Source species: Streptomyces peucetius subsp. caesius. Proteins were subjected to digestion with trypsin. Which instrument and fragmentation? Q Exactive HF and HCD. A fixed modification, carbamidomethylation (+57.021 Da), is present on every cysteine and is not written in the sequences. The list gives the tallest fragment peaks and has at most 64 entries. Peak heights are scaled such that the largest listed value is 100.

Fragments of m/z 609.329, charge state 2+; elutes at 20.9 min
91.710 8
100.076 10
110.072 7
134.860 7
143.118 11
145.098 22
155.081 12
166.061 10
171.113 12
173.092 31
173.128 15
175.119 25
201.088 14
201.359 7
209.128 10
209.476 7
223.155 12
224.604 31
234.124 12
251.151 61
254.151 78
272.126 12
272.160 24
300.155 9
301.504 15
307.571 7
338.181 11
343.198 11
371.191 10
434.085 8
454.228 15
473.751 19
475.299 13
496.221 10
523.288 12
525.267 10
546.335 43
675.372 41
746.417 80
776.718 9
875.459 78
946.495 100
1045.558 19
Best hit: ATVAEAEAATKR - 0.99
PTMs: none
Calculated monoisotopic mass: 1216.6412 Da
Explained intensity: 73%
Bonds covered: 8 of 11
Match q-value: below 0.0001
Protein's organism: Streptomyces peucetius
Measured neutral mass: 1216.643 Da
Annotated peaks:
143.118,int(VA-CO)
145.098,a2
155.081,b2-H2O
171.113,int(VA)
173.092,b2
175.119,y1
201.088,int(AE)
254.151,b3-H2O
272.126,int(AEA)
272.160,b3
300.155,int(VAE)
343.198,b4
371.191,int(VAEA)
454.228,b5-H2O
473.751,y9²⁺
475.299,y4
523.288,y10²⁺
525.267,b6-H2O
546.335,y5
675.372,y6
746.417,y7
875.459,y8
946.495,y9
1045.558,y10